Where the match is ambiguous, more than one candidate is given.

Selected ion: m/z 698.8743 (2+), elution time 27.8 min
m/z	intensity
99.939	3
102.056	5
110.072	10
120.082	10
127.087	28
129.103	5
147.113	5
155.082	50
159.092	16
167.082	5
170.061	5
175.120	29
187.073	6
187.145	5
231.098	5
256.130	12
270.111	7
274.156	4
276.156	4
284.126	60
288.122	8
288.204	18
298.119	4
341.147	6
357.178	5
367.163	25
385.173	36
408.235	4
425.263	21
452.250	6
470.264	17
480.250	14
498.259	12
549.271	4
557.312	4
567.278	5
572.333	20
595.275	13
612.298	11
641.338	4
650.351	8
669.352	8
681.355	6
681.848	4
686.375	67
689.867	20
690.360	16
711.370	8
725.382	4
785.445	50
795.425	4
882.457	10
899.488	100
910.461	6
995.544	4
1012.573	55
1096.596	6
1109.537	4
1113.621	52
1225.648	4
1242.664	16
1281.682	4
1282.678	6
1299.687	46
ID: PGETLNVNFHLR
Chance of being right: 99%
Mods: none; Elemental formula: C62H97N19O18; Explained intensity: 90%
Matched peaks:
y1 175.120
y2 288.204
y3 425.263
y4 572.333
y5 686.375
y6 785.445
y7 899.488
y8 1012.573
y9 1113.621
y9++ 557.312
y10 1242.664
y11 1299.687
y11++ 650.351
b2 155.082
b3 284.126
b4 385.173
b5 498.259
b6 612.298
b7 711.370
b10 1109.537
y3-NH3 408.235
y5-NH3 669.352
y7-NH3 882.457
y8-NH3 995.544
y9-NH3 1096.596
y10-NH3 1225.648
y11-H2O 1281.682
y11-H2O++ 641.338
b4-H2O 367.163
b5-H2O 480.250
b6-NH3 595.275
a2 127.087
a3 256.130
a4 357.178
a5 470.264
precursor-H2O++ 689.867
precursor-NH3++ 690.360
internal-GE 187.073
internal-ET 231.098
internal-GET-H2O 270.111
internal-GET 288.122
imm E 102.056
imm H 110.072
imm F 120.082
y11-H2O M+1 1282.678

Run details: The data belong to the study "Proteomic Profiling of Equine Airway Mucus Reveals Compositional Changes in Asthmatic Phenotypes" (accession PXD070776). Origin (species): Equus caballus. Recorded for this sample: material: airway mucus from bronchoalveolar lavage fluid; extract: Alcian Blue precipitated mucus pellet, FASP tryptic digest. Enzymatic digestion was performed using trypsin. The spectra come from Q Exactive HF, and fragmentation was by HCD.